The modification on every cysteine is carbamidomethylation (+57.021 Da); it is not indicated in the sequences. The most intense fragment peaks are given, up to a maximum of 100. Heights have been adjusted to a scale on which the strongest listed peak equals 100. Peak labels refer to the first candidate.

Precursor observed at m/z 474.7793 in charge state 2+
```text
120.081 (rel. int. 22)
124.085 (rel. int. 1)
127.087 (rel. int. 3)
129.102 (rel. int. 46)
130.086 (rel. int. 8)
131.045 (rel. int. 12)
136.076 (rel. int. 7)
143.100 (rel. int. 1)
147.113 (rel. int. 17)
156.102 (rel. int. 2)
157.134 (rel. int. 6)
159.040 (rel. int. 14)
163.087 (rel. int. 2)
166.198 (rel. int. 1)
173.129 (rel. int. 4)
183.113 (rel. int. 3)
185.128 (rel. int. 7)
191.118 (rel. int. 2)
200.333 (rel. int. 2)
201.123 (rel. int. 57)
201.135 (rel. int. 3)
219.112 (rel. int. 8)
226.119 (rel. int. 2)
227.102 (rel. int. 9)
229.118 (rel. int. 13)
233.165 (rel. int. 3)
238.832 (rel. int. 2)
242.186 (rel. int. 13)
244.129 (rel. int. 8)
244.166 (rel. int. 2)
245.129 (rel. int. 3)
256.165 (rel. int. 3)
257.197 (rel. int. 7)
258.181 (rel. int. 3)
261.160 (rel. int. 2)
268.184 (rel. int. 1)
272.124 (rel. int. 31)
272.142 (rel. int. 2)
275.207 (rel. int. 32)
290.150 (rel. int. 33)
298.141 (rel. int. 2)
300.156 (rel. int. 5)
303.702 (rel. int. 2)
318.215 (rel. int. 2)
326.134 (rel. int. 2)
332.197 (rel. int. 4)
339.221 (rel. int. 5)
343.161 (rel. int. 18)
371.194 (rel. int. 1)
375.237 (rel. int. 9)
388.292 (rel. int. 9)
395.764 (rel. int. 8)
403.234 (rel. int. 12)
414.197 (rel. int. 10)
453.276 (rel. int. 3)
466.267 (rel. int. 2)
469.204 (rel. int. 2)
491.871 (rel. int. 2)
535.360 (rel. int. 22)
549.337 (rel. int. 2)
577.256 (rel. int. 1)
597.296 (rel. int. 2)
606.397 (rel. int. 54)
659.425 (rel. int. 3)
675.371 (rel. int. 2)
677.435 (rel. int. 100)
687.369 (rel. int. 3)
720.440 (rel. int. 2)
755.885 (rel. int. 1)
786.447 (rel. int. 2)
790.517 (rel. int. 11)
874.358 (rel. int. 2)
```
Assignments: 120.08 (Imm-F); 129.10 (y(1)-H2O); 130.09 (y(1)-NH3); 131.05 (a(1)); 147.11 (y(1)); 157.13 (int IA-CO); 159.04 (b(1)); 185.13 (int IA); 191.12 (int AF-CO); 219.11 (int AF); 233.17 (int FI-CO); 242.19 (int IK); 244.13 (a(2)); 256.17 (int IAA); 257.20 (y(2)-H2O); 258.18 (y(2)-NH3); 261.16 (int FI); 268.18 (y(4)++); 272.12 (b(2)); 275.21 (y(2)); 290.15 (int AAF); 303.70 (y(5)++); 332.20 (int AFI); 339.22 (y(6)++); 343.16 (b(3)); 388.29 (y(3)); 395.76 (y(7)++); 403.23 (int IAAF); 414.20 (b(4)); 466.27 (p-NH3++); 535.36 (y(4)); 606.40 (y(5)); 677.44 (y(6)); 790.52 (y(7))
Candidates, best first:
1) [Carbamyl]-DIAAFIKK, 90%
Formula: C44H73N11O12
Monoisotopic mass: 947.5440 Da
Share of listed intensity explained: 76%
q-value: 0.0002
From protein: Dynein light chain (LOC113495657, A0A7E5VPP9)
Order not shown by the fragments: none

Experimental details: The sample analysed here came from Trichoplusia ni. Enzyme: trypsin. For these measurements the instrument was Orbitrap Exploris 480 and fragmentation was done by HCD.